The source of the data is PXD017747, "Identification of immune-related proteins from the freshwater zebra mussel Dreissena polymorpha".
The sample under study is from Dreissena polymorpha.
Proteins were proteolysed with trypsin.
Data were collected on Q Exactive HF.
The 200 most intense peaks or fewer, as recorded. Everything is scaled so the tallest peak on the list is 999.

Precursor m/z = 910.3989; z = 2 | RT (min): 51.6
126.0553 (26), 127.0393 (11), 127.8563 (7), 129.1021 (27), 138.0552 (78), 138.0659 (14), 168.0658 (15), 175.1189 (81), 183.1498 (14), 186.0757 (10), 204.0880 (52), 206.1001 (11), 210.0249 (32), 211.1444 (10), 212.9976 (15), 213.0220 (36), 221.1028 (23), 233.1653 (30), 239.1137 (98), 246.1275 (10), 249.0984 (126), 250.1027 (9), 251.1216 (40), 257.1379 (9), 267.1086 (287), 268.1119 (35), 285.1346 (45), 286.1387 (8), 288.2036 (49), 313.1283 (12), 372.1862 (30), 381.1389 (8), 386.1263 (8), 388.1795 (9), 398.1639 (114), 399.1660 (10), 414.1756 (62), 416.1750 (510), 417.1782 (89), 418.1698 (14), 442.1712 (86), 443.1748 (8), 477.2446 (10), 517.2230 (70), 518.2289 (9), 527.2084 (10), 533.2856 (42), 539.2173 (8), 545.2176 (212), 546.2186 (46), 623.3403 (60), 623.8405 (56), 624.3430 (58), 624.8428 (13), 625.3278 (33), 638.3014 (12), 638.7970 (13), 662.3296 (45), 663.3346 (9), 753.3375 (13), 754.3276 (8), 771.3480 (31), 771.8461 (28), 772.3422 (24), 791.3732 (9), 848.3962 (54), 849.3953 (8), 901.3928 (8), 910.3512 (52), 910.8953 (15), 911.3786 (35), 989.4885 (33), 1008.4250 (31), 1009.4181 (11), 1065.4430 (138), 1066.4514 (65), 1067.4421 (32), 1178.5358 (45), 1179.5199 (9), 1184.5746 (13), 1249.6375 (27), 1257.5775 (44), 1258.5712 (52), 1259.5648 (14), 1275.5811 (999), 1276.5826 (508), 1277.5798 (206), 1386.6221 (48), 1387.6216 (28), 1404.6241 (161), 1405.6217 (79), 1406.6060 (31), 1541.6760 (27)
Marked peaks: 175.1189 [y1] | 288.2036 [y2] | 533.2856 [y4] | 662.3296 [y5] | 791.3732 [y6] | 848.3962 [y7] | 1008.4250 [y8] | 1065.4430 [y9] | 1178.5358 [y10] | 1275.5811 [y11] | 638.3014 [y11++] | 1404.6241 [y12] | 1541.6760 [y13] | 771.3480 [y13++] | 416.1750 [b3] | 545.2176 [b4] | 1257.5775 [y11-H2O] | 1386.6221 [y12-H2O] | 398.1639 [b3-H2O] | 527.2084 [b4-H2O] | 251.1216 [a2] | 388.1795 [a3] | 517.2230 [a4] | 901.3928 [prec-H2O++] | 183.1498 [int(PI-CO)] | 211.1444 [int(PI)] | 239.1137 [int(HE-CO)] | 249.0984 [int(HE-H2O)] | 257.1379 [int(FH-CO)] | 267.1086 [int(HE)] | 285.1346 [int(FH)] | 414.1756 [int(FHE)] | 477.2446 [int(HEPI)] | 250.1027 [int(HE-H2O) iso1] | 268.1119 [int(HE) iso1] | 286.1387 [int(FH) iso1] | 399.1660 [b3-H2O iso1] | 417.1782 [b3 iso1] | 518.2289 [a4 iso1] | 546.2186 [b4 iso1] | 638.7970 [y11++ iso1] | 663.3346 [y5 iso1] | 771.8461 [y13++ iso1] | 772.3422 [y13++ iso2] | 849.3953 [y7 iso1] | 1066.4514 [y9 iso1] | 1258.5712 [y11-H2O iso1] | 1259.5648 [y11-H2O iso2] | 1276.5826 [y11 iso1] | 1277.5798 [y11 iso2] | 1387.6216 [y12-H2O iso1] | 1405.6217 [y12 iso1]
Sequence: MFHEPIGC(cam)GEQ(deam)NMLR, probability 80%; or MFHEPIGC(cam)GEQ(deam)NMIR, probability 15%
Mass alone cannot separate the I and L versions.
Measured neutral mass: 1818.783 Da